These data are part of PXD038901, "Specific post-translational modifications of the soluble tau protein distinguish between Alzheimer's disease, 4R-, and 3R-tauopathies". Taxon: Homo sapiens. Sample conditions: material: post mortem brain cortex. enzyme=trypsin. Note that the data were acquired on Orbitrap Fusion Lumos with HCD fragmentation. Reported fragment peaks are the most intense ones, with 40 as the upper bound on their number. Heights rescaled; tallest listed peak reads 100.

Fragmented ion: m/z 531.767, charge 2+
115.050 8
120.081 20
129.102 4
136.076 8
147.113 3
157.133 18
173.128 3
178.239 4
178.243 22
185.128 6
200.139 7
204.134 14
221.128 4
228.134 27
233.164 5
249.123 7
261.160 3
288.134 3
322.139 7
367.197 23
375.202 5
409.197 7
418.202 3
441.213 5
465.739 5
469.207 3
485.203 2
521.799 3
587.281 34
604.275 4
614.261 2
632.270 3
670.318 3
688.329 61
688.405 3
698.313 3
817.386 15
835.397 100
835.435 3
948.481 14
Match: [Carbamyl]-AIFTGYYGK
Probability: 0.85
Chemical formula: C51H71N11O14
Monoisotopic mass: 1061.5182 Da
Bonds covered: 7 of 8
From protein: 2',3'-cyclic-nucleotide 3'-phosphodiesterase (CNP, P09543)
Observed mass: 1061.519 Da
Order not shown by the fragments: G5-Y6
Ion assignments:
147.113 y(1)
204.134 y(2)
367.197 y(3)
587.281 y(5)
688.329 y(6)
835.397 y(7)
418.202 y(7)^2+
948.481 y(8)
115.050 b(1)
228.134 b(2)
375.202 b(3)
129.102 y(1)-H2O
670.318 y(6)-H2O
817.386 y(7)-H2O
409.197 y(7)-H2O^2+
465.739 y(8)-H2O^2+
200.139 a(2)
221.128 FT-CO internal
233.164 IF-CO internal
249.123 FT internal
261.160 IF internal
322.139 TGY internal
469.207 FTGY internal
485.203 TGYY internal
120.081 Imm-F
136.076 Imm-Y